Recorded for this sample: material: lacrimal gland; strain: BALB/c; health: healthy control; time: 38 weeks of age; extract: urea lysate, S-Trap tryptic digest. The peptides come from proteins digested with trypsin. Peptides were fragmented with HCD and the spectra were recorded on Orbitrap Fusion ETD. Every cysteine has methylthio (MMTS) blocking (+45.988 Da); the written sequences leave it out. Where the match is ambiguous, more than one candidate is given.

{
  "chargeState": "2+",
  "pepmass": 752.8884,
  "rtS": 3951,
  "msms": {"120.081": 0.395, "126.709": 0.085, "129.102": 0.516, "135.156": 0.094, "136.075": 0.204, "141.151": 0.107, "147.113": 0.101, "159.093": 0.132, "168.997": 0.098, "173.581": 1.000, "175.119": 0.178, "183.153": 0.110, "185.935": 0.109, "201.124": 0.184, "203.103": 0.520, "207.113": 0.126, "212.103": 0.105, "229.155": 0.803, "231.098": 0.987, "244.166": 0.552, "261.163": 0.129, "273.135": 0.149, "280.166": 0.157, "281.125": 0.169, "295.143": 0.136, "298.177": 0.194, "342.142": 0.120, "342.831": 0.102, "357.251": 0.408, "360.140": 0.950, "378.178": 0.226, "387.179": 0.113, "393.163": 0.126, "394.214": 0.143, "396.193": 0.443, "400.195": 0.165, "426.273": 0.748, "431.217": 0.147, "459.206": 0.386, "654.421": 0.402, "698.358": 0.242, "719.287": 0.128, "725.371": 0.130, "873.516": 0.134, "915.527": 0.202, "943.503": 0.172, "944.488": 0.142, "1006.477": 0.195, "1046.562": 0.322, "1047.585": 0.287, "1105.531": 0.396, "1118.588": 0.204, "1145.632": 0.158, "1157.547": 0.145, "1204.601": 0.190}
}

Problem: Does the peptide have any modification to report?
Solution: None to report.

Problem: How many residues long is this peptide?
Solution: The peptide is 13 residues long.

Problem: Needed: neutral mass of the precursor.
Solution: First m/z − 1.00728, then × 2: 1503.762 Da.

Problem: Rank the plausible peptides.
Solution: TEEVMFNPSLKPL (firm)

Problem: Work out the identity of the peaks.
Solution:
mz,ion
229.155,y2
357.251,y3
654.421,y6
915.527,y8
1046.562,y9
1145.632,y10
231.098,b2
360.140,b3
459.206,b4
203.103,a2
431.217,a4
280.166,internal PSL-H2O
298.177,internal PSL
426.273,internal PSLK
120.081,imm. F

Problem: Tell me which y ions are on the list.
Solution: y2, y3, y6, y8, y9 and y10.

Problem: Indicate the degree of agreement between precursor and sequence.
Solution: Compared with the calculated m/z (752.8894), the error amounts to -1.4 ppm.